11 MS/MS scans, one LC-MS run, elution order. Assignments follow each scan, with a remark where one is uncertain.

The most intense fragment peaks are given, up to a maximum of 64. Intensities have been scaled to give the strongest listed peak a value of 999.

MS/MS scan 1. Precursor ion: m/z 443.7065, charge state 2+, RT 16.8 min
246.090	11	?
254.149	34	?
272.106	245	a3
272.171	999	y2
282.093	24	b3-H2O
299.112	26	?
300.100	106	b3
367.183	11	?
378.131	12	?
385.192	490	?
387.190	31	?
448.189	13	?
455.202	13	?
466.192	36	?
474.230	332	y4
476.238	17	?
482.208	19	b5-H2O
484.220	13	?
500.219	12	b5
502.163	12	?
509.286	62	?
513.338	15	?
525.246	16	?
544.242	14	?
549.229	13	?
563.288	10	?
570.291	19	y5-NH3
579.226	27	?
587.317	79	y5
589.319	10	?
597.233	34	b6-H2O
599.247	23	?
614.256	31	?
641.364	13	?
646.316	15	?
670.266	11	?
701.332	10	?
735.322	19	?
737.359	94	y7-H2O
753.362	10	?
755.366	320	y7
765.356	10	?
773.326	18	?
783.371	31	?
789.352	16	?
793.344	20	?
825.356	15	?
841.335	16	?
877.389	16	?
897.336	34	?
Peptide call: MN[-17.0265]ALSDPR
Reliability: about even, 55%
Could also be: anything else [about even, 45%]

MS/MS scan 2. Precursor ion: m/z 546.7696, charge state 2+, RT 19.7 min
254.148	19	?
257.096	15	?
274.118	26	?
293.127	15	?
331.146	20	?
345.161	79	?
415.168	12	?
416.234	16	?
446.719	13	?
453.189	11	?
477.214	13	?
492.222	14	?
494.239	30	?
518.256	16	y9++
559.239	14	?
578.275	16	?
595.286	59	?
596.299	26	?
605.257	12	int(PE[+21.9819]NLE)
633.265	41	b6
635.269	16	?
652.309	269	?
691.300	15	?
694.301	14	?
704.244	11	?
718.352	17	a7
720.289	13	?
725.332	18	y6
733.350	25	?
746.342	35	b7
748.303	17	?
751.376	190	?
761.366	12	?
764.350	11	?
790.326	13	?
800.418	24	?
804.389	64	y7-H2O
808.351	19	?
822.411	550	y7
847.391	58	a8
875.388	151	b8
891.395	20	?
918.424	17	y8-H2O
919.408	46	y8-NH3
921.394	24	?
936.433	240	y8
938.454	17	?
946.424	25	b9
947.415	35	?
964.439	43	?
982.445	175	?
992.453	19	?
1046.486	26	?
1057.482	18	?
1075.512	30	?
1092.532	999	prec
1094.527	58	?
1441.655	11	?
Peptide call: GVNPENLEAK with a sodium ion in place of a proton (+21.982 Da); the site is not settled
Reliability: highly likely, 90%

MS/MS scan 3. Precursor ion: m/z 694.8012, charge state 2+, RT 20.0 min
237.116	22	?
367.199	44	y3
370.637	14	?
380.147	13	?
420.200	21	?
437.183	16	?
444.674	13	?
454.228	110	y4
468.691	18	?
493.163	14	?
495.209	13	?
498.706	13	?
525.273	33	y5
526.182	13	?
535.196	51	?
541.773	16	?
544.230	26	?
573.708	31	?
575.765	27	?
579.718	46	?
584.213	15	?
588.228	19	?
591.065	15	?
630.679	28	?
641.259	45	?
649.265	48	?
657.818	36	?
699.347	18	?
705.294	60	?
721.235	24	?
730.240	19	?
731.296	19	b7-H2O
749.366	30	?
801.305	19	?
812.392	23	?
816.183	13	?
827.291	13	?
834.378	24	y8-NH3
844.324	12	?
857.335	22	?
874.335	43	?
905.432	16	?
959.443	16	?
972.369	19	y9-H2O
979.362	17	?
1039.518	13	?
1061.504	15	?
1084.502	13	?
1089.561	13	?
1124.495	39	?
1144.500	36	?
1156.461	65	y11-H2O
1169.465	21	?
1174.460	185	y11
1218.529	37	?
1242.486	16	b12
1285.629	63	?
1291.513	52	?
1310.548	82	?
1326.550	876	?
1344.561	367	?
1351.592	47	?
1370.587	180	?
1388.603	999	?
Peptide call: TLSPDPNDASGYK, carrying an aluminium ion in place of three protons (+23.958 Da) at an undetermined site
Reliability: about even, 40%
Could also be: anything else [about even, 60%]

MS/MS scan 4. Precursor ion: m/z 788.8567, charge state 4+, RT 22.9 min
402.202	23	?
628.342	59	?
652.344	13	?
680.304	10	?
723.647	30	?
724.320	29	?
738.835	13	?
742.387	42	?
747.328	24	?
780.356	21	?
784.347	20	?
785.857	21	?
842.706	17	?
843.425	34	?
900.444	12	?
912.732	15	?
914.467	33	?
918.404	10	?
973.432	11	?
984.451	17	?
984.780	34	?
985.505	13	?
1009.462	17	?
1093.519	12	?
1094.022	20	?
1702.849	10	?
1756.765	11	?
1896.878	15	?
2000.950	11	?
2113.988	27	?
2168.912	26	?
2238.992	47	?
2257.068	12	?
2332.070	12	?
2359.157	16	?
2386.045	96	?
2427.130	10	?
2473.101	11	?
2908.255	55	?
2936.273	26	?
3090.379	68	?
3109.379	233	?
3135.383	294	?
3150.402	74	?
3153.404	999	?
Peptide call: no peptide assigned

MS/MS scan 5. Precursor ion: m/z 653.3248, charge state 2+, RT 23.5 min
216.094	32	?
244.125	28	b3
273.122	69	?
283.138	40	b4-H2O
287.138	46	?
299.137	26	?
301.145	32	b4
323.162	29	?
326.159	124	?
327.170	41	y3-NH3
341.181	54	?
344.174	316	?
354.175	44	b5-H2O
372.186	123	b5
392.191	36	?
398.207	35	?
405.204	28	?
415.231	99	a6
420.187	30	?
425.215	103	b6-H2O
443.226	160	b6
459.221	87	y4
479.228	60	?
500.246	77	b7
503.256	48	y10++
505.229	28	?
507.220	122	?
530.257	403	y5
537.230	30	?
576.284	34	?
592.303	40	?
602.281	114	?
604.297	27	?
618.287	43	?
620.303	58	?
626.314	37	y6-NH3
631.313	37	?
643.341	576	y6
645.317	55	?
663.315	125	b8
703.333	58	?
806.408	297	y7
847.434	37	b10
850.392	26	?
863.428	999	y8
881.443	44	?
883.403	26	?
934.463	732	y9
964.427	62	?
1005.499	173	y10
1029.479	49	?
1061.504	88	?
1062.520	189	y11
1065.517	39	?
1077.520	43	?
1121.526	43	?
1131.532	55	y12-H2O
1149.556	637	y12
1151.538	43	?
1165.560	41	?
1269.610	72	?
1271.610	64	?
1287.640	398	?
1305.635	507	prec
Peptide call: GVSGAAGYIADNT[-18.0106]K
Reliability: more likely than not, 75%
Could also be: GVSGAAGYIAD[-18.0106]NTK [less likely, 15%]

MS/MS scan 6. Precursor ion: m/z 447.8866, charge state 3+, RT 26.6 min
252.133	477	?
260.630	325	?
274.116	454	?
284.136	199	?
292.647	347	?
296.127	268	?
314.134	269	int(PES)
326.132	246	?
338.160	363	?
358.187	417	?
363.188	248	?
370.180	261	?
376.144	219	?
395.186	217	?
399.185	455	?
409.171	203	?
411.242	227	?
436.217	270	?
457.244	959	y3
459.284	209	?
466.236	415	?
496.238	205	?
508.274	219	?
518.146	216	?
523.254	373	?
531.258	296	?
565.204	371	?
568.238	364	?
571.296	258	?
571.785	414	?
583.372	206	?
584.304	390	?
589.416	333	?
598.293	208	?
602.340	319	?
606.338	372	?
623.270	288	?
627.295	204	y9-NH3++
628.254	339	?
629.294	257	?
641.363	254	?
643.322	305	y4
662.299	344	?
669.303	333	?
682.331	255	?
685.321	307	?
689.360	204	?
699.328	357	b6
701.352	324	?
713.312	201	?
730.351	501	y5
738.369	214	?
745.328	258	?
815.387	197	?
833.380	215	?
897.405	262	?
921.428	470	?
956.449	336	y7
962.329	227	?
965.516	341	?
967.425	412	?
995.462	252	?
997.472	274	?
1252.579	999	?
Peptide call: AEK[+57.0215]PESWYFK
Reliability: more likely than not, 65%
Could also be: anything else [less likely, 35%]

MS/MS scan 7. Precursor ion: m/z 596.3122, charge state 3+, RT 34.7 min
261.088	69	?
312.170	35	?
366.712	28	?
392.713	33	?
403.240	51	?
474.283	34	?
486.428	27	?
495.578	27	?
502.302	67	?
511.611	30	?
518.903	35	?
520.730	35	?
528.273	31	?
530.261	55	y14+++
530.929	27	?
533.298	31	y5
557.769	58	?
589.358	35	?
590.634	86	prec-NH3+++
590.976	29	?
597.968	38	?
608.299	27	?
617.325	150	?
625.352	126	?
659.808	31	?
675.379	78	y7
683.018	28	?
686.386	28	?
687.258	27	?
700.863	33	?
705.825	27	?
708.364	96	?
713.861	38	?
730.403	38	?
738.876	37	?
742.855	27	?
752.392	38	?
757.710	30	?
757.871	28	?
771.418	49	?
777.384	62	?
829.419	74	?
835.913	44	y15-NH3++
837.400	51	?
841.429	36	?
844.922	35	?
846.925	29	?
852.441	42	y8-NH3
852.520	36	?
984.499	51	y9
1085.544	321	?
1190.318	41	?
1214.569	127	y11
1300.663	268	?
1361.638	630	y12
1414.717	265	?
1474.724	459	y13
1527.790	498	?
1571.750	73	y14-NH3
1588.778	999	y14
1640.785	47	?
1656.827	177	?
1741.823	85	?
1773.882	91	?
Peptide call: VVNLFTEDH[+57.0215]AALTGSR
Reliability: less likely, 30%
Could also be: anything else [more likely than not, 70%]

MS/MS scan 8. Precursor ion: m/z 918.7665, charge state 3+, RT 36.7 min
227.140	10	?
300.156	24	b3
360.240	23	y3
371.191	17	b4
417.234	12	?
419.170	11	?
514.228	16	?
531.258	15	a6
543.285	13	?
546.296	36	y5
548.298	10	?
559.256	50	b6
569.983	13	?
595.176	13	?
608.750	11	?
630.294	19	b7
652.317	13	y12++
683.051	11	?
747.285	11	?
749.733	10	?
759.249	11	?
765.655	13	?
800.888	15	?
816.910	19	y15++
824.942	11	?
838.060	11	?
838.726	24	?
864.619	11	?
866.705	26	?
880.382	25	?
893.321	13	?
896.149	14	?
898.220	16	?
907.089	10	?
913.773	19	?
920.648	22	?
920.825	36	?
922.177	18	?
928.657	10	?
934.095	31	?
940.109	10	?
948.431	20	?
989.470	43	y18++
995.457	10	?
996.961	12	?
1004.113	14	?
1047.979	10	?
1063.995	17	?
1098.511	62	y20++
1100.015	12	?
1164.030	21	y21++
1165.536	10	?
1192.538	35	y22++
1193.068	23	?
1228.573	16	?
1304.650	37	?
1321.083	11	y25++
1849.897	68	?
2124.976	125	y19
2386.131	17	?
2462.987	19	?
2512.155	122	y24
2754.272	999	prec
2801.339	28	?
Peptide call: IEGAGMAFESETIDYGTIAHN[+0.9840]ADGKR
Reliability: more likely than not, 80%
Could also be: anything else [less likely, 20%]

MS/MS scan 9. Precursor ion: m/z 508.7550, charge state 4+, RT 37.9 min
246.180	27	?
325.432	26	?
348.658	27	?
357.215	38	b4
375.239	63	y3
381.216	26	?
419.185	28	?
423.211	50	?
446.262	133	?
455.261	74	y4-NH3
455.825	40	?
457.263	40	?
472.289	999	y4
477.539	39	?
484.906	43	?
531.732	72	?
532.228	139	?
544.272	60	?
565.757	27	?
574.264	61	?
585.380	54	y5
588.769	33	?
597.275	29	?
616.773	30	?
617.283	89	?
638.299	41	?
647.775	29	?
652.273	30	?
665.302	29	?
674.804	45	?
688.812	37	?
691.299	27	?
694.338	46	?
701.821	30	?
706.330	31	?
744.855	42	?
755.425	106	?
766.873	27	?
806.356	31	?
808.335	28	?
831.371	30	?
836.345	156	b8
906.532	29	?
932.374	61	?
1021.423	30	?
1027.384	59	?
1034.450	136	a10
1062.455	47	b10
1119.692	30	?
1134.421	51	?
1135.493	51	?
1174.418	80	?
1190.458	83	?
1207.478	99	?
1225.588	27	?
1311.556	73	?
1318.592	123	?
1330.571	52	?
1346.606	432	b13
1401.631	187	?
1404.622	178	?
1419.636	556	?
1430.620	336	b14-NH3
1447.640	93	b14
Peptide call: LVSGPESQPEIGNTLPLSR with a calcium ion in place of two protons (+37.947 Da) (unlocalised)
Reliability: about even, 40%
Could also be: anything else [about even, 60%]

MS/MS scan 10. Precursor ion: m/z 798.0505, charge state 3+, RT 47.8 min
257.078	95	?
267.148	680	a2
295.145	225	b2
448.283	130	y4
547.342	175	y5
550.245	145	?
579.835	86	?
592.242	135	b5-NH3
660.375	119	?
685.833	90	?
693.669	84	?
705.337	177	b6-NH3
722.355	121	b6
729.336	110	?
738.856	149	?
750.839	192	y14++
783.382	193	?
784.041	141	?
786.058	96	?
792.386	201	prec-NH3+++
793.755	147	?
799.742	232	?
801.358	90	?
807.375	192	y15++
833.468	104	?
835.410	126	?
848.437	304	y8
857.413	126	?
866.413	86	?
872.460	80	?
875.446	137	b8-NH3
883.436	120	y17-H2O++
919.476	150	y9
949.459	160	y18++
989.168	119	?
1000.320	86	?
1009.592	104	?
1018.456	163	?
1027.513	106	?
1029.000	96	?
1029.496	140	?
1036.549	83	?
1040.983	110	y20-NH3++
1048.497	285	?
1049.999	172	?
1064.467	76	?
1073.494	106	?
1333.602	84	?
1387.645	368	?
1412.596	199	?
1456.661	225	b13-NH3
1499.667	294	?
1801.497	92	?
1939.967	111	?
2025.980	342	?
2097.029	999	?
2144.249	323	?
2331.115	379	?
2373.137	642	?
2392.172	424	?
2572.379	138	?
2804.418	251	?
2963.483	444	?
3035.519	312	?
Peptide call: FFAENLGILDNNTADDAVTTVK with an aluminium ion in place of three protons (+23.958 Da) (unlocalised)
Reliability: about even, 40%
Could also be: anything else [about even, 60%]

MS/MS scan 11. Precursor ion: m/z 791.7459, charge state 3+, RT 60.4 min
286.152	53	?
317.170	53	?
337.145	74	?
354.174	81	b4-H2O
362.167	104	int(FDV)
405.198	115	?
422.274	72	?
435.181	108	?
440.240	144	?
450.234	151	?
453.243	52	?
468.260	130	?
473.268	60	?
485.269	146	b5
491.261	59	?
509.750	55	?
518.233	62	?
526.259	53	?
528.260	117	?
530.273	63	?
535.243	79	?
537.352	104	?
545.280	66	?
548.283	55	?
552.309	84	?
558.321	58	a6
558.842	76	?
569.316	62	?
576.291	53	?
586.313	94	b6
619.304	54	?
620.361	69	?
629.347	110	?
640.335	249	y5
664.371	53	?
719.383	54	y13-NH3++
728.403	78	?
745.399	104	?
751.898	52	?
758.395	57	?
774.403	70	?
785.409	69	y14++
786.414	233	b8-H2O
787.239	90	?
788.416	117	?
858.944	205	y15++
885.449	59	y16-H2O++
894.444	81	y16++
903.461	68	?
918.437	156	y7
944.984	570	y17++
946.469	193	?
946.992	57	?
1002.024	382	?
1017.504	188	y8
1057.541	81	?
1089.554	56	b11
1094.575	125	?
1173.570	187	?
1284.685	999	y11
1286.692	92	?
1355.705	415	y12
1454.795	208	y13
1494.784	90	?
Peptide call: SVGQITAFDVAPAVVMFLGEH[+57.0215]K
Reliability: less likely, 30%
Could also be: anything else [more likely than not, 70%]

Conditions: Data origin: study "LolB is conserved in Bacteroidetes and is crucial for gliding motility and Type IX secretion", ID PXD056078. Species of origin: Flavobacterium johnsoniae. Enzyme: trypsin. Spectrometer: timsTOF Pro.